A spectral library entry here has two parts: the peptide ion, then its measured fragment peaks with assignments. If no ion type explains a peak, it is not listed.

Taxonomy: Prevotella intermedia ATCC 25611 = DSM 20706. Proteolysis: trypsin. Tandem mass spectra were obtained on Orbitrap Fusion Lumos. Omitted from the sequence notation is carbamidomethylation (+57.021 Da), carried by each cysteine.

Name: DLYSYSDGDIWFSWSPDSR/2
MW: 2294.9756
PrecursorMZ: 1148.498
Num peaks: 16
136.076 56 imm(Y)
201.124 37 a2
229.118 58 b2
251.104 23 internal YS
262.151 100 y2
461.205 30 b4-H2O
474.231 69 y4
561.262 86 y5
747.345 29 y6
834.377 62 y7
981.440 66 y8
1167.521 99 y9
1280.612 37 y10
1452.657 46 y12
1567.673 43 y13
1654.716 32 y14
Probability correct: 0.99

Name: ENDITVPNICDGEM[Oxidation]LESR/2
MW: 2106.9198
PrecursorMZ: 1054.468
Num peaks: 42
175.119 2 y1
183.113 2 internal TV-H2O
197.128 3 internal VP
201.123 5 internal TV
212.103 5 internal PN
226.082 8 b2-H2O
229.118 3 internal DI
230.077 5 internal ND
244.093 4 b2
262.151 9 y2
312.156 9 internal DIT-H2O
325.187 3 internal PNI
330.166 4 internal DIT
341.109 24 b3-H2O
359.120 27 b3
444.210 5 a4
454.194 4 b4-H2O
472.204 3 b4
555.242 14 b5-H2O
573.253 4 b5
587.316 4 y5-CH4SO
600.245 2 internal PNICD
654.310 4 b6-H2O
718.811 4 y12++
773.380 21 y7-CH4SO
837.378 12 y7
888.406 3 y8-CH4SO
952.405 3 y8
1048.438 8 y9-CH4SO
1112.438 8 y9
1161.522 3 y10-CH4SO
1225.520 3 y10
1275.562 3 y11-CH4SO
1339.567 3 y11
1372.617 100 y12-CH4SO
1418.604 4 y12-H2O
1419.600 5 y12-NH3
1436.616 62 y12
1471.685 7 y13-CH4SO
1535.682 4 y13
1572.732 10 y14-CH4SO
1636.731 6 y14
Probability correct: 0.99

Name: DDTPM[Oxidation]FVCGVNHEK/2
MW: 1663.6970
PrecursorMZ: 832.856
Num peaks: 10
110.071 15 imm(H)
245.096 46 internal PM[Oxidation]
413.216 31 y3
527.257 48 y4
667.304 98 y11++
683.347 45 y6
826.354 31 y7-NH3
843.380 87 y7
942.447 63 y8
1089.515 100 y9
Probability correct: 0.99

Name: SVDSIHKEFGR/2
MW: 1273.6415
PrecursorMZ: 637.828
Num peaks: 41
110.071 13 imm(H)
112.087 1 imm(R-NH3)
159.113 56 a2
175.119 7 y1
187.108 27 b2
203.066 5 internal DS
232.140 6 y2
251.150 3 internal IH
266.161 9 internal HK
302.135 18 b3
338.182 3 internal SIH
361.172 3 a4
371.156 25 b4-H2O
379.209 22 y3
387.207 41 y6++
389.167 23 b4
443.749 6 y7++
453.210 2 internal DSIH
474.256 6 a5
484.240 7 b5-H2O
487.265 30 y8++
490.241 3 y4-H2O
502.252 1 b5
508.251 36 y4
535.773 5 y9-H2O++
544.778 48 y9++
594.310 8 y10++
619.321 2 y5-NH3
621.303 4 b6-H2O
628.822 16 prec-H2O++
756.379 3 y6-NH3
767.404 8 b7
773.404 100 y6
878.440 2 b8-H2O
886.489 15 y7
896.447 6 b8
973.519 18 y8
1043.514 2 b9
1071.529 4 y9-NH3
1088.547 43 y9
1100.536 2 b10
Probability correct: 0.99